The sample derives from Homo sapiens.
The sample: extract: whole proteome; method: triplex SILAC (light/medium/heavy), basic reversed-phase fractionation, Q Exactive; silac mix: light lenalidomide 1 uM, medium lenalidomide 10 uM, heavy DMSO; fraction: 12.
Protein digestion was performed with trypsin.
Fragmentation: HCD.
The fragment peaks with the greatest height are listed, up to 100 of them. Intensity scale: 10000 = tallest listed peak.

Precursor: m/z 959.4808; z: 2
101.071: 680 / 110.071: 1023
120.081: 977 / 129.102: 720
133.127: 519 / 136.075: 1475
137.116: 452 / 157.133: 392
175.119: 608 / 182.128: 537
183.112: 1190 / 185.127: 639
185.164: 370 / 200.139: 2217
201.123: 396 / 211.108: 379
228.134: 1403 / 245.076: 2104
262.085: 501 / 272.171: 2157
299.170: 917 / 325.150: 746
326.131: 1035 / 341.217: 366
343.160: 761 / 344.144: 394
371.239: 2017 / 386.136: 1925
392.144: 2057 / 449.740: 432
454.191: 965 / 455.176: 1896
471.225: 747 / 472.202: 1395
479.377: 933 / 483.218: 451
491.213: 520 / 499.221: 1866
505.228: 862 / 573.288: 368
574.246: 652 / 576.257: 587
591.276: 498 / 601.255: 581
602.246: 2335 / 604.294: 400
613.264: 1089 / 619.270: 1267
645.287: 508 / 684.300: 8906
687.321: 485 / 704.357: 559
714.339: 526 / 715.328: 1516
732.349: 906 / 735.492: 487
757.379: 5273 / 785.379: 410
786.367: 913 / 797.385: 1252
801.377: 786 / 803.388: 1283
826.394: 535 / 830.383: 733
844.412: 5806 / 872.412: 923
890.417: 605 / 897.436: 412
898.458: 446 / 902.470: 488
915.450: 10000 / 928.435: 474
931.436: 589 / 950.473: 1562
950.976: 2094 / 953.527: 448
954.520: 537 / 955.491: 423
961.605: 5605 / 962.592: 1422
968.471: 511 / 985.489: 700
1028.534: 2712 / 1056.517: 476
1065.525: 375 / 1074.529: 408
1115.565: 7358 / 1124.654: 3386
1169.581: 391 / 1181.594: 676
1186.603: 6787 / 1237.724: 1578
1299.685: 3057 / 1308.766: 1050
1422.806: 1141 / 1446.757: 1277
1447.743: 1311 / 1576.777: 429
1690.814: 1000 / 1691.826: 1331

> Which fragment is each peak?
y1 (175.119); y2 (272.171); y3 (371.239); y7 (757.379); y8 (844.412); y9 (915.450); y10 (1028.534); y11 (1115.565); y12 (1186.603); y13 (1299.685); y14 (1446.757); y16 (1690.814); b2 (228.134); b3 (343.160); b4 (472.202); b5 (619.270); b6 (732.349); b7 (803.388); b8 (890.417); y9-18 (897.436); y12-17 (1169.581); b2-17 (211.108); b3-18 (325.150); b3-17 (326.131); b4-18 (454.191); b4-17 (455.176); b5-18 (601.255); b5-17 (602.246); b6-18 (714.339); b6-17 (715.328); b7-18 (785.379); b7-17 (786.367); b8-18 (872.412); b9-18 (985.489); a1 (101.071); a2 (200.139); a5 (591.276); a6 (704.357); prec-18(2+) (950.473); internal-LA-28 (157.133); internal-SI-18 (183.112); internal-LA (185.127); internal-SI (201.123); internal-DE (245.076); internal-VDE (344.144); internal-DEF (392.144); internal-VDEF (491.213); internal-DEFL (505.228); F immonium (120.081); prec-18(2+) isotope (950.976); y16 isotope (1691.826)

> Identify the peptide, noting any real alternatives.
QVDEFLASIASPSSDVPR
Estimated confidence: almost certain

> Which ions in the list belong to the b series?
b2, b3, b4, b5, b6, b7 and b8.